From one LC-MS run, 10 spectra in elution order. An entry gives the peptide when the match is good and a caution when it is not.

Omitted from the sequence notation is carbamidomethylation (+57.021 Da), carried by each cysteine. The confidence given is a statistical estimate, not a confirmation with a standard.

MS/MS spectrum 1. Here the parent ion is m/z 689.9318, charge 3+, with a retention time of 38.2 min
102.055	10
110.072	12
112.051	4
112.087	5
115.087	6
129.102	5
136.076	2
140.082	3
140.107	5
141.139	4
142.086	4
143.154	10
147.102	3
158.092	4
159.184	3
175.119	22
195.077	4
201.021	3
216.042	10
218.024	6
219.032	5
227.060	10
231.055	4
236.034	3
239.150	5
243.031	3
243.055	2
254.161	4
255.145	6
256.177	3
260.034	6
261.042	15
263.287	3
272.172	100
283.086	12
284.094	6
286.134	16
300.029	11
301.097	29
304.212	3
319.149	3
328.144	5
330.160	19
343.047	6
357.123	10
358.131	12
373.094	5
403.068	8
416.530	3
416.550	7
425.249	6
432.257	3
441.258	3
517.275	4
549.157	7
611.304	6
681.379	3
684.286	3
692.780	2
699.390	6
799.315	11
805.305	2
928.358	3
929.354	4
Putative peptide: VRGQY(ph)DEM(ox)GESM(ox)ADDPR
Match probability: 90%
Peak annotations: {"102.055": "immonium E", "112.087": "immonium R-NH3", "136.076": "immonium Y", "158.092": "y1-NH3", "175.119": "y1", "216.042": "immonium Y(ph)", "239.150": "b2-NH3", "254.161": "y2-H2O", "255.145": "y2-NH3", "256.177": "b2", "272.172": "y2", "441.258": "b4", "684.286": "b5", "799.315": "b6", "928.358": "b7", "929.354": "b7 isotope"}

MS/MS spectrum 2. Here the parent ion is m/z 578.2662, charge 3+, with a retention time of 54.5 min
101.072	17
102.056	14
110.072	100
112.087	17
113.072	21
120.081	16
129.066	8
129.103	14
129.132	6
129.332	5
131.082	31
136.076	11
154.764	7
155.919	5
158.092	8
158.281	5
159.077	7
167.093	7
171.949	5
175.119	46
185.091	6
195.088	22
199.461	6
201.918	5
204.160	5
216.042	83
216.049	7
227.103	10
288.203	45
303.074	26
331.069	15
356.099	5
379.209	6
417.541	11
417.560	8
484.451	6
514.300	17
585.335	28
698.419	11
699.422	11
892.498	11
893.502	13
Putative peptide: ASY(ph)SSQHGHLAPELR
Match probability: 60%
Could also be: ASYS(ph)SQHGHLAPELR - 20%; ASYSS(ph)QHGHLAPELR - 15%
The fragments leave the site open.
Peak annotations, assuming the first: {"101.072": "immonium Q", "102.056": "immonium E", "110.072": "immonium H", "112.087": "immonium R-NH3", "131.082": "a2", "136.076": "immonium Y", "158.092": "y1-NH3", "159.077": "b2", "167.093": "int HG-CO", "175.119": "y1", "195.088": "int HG", "216.042": "immonium Y(ph)", "227.103": "int PE", "288.203": "y2", "303.074": "int SY(ph)-CO", "331.069": "int SY(ph)", "379.209": "int GHLA", "514.300": "y4", "585.335": "y5", "698.419": "y6", "892.498": "y8", "893.502": "y8 isotope"}

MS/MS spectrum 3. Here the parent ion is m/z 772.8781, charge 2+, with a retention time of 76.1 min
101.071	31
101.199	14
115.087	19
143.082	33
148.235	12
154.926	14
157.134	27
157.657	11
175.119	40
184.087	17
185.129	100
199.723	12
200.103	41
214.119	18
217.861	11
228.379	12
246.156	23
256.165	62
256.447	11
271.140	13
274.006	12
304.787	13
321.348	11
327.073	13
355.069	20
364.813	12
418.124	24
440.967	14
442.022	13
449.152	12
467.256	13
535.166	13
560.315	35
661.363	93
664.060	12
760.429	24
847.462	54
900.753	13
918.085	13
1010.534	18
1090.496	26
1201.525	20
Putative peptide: IAAAQY(ph)SVTGSAVAR
Match probability: 99%
Peak annotations: {"101.071": "immonium Q", "115.087": "int AA-CO", "143.082": "int AA", "157.134": "a2", "175.119": "y1", "185.129": "b2", "200.103": "int AQ", "214.119": "int AAA", "246.156": "y2", "256.165": "b3", "271.140": "int AAQ", "560.315": "y6", "661.363": "y7", "760.429": "y8", "847.462": "y9", "1090.496": "y10", "1201.525": "y11-NH3"}

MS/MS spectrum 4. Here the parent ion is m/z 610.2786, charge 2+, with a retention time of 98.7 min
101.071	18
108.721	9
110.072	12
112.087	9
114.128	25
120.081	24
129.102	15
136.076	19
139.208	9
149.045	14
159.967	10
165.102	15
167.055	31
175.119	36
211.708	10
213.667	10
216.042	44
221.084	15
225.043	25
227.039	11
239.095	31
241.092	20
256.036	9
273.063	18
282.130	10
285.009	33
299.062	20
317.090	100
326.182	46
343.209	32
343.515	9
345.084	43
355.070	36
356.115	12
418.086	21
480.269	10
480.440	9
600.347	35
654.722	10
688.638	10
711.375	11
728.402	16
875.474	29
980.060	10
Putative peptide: TY(ph)FQGSLPAR
Match probability: 98%
Peak annotations: {"101.071": "immonium Q", "112.087": "immonium R-NH3", "120.081": "immonium F", "136.076": "immonium Y", "175.119": "y1", "216.042": "immonium Y(ph)", "317.090": "a2", "326.182": "y3-NH3", "343.209": "y3", "345.084": "b2", "600.347": "y6", "711.375": "y7-NH3", "728.402": "y7", "875.474": "y8"}

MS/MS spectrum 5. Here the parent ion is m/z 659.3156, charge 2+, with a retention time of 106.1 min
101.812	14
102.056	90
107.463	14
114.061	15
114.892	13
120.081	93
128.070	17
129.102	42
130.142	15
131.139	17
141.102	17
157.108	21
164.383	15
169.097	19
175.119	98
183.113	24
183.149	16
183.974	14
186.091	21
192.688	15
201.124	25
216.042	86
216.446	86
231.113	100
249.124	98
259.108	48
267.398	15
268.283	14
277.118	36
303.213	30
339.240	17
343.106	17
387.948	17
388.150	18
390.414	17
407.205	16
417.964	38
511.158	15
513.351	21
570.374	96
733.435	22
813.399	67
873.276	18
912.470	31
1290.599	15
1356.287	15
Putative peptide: EFEVY(ph)GPIKR
Match probability: 99%
Peak annotations: {"102.056": "a1", "120.081": "immonium F", "157.108": "y1-H2O", "175.119": "y1", "216.042": "immonium Y(ph)", "249.124": "a2", "259.108": "b2-H2O", "277.118": "b2", "303.213": "y2", "339.240": "int PIK", "343.106": "int VY(ph)", "388.150": "b3-H2O", "407.205": "y6^2", "513.351": "y4", "570.374": "y5", "813.399": "y6", "912.470": "y7"}

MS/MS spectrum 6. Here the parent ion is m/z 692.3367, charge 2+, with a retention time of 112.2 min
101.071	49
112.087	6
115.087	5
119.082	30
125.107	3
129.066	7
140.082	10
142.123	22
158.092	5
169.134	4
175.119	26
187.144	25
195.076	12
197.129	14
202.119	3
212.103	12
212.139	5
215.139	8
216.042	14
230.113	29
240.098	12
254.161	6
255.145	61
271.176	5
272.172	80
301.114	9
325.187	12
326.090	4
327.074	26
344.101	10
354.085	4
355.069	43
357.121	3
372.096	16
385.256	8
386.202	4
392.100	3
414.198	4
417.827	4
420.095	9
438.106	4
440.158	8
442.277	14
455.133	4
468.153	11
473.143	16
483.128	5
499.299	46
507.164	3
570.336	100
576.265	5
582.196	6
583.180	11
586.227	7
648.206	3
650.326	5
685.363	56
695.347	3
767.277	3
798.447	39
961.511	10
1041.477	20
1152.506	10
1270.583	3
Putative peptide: ITQY(ph)LDAGGIPR
Match probability: 98%
Peak annotations: {"101.071": "immonium Q", "112.087": "immonium R-NH3", "129.066": "int AG", "158.092": "y1-NH3", "175.119": "y1", "187.144": "a2", "197.129": "b2-H2O", "202.119": "int TQ-CO", "212.103": "int TQ-H2O", "215.139": "b2", "216.042": "immonium Y(ph)", "230.113": "int TQ", "254.161": "y2-H2O", "255.145": "y2-NH3", "272.172": "y2", "301.114": "int DAGG", "325.187": "b3-H2O", "344.101": "int QY(ph)-CO", "357.121": "int Y(ph)L", "372.096": "int QY(ph)", "385.256": "y3", "442.277": "y4", "455.133": "int TQY(ph)-H2O", "473.143": "int TQY(ph)", "499.299": "y5", "570.336": "y6", "576.265": "y10-H2O^2", "586.227": "b4", "685.363": "y7", "798.447": "y8", "1041.477": "y9", "1152.506": "y10-NH3", "1270.583": "y11"}

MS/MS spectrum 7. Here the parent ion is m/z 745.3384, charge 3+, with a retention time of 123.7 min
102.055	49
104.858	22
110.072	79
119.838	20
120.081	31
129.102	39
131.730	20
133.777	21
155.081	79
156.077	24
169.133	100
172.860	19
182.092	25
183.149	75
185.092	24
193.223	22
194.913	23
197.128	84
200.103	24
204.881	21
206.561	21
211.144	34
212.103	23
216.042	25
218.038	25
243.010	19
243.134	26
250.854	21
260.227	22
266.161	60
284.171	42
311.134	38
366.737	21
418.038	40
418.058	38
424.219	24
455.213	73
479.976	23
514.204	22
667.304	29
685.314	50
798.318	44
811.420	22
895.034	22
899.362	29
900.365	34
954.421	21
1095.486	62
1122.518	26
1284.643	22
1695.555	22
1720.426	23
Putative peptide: QAEIENPLEDPVTGDY(ph)VHK
Match probability: 90%
Peak annotations: {"102.055": "immonium E", "110.072": "immonium H", "129.102": "y1-H2O", "182.092": "b2-H2O", "200.103": "b2", "216.042": "immonium Y(ph)", "266.161": "y2-H2O", "284.171": "y2", "311.134": "b3-H2O", "424.219": "b4-H2O", "455.213": "int PLED", "667.304": "b6-H2O", "685.314": "b6", "798.318": "y6", "899.362": "y7", "1095.486": "y9"}

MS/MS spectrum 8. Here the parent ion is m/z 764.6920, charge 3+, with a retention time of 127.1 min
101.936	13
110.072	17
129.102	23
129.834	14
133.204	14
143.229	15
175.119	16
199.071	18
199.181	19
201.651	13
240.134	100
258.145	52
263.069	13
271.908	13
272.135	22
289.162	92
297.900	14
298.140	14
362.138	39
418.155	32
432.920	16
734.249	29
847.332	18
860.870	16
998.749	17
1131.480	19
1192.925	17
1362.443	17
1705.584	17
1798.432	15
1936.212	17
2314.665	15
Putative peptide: GSLIVDM(ox)VSDKGNLIY(ph)SDNR
Match probability: 85%
Peak annotations: {"175.119": "y1", "240.134": "b3-H2O", "258.145": "b3", "263.069": "int DM(ox)", "272.135": "y2-NH3", "289.162": "y2", "362.138": "int VDM(ox)", "734.249": "y5", "847.332": "y6", "1131.480": "y9"}

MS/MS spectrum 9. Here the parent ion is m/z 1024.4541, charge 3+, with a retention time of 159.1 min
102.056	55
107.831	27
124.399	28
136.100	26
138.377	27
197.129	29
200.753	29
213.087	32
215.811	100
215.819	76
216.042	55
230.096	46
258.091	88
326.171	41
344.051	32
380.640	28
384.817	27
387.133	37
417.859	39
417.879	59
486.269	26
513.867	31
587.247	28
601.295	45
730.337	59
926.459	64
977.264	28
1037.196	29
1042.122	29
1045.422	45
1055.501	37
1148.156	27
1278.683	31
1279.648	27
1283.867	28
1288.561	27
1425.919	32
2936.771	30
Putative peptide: RTIDDEPVEETEIPCEISELY(ph)DNPK
Match probability: 90%
Peak annotations: {"102.056": "immonium E", "216.042": "immonium Y(ph)", "486.269": "b4", "601.295": "b5", "730.337": "b6", "926.459": "b8", "1045.422": "y8", "1055.501": "b9"}

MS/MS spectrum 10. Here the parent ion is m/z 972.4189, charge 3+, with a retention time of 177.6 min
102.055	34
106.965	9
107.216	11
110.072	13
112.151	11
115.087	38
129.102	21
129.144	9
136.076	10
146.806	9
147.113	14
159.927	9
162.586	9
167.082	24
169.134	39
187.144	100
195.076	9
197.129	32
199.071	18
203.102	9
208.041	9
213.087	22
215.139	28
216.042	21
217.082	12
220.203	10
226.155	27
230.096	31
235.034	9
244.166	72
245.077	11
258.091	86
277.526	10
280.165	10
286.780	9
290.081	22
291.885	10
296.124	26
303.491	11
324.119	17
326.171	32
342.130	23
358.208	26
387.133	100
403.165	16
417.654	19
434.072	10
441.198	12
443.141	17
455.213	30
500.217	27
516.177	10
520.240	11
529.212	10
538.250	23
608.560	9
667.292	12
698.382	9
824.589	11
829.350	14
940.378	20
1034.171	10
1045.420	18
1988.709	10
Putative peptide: TIDDEPVEETEIPCEISELY(ph)DNPK
Match probability: 90%
Peak annotations: {"102.055": "immonium E", "129.102": "y1-H2O", "136.076": "immonium Y", "147.113": "y1", "187.144": "a2", "197.129": "b2-H2O", "215.139": "b2", "216.042": "immonium Y(ph)", "226.155": "y2-H2O", "244.166": "y2", "324.119": "int DEP-H2O", "326.171": "int EPV", "342.130": "int DEP", "358.208": "y3", "387.133": "int PCE", "403.165": "int CEI", "441.198": "int DEPV", "455.213": "int EPVE", "500.217": "int EIPC", "829.350": "y6", "940.378": "y7-H2O", "1045.420": "y8"}

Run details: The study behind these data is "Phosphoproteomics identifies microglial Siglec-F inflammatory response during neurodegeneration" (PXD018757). The biological source of the sample is Mus musculus. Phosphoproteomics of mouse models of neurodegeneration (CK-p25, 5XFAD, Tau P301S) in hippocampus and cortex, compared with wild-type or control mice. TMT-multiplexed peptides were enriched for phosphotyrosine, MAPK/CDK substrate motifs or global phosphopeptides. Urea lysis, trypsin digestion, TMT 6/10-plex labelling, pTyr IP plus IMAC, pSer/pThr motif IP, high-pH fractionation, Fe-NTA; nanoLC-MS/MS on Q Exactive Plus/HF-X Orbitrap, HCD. Sample conditions: method: TMT labelled, phosphopeptide enrichment, LC-MS/MS; extract: phosphotyrosine enrichment. The digesting enzyme was trypsin. Fragmentation technique: HCD.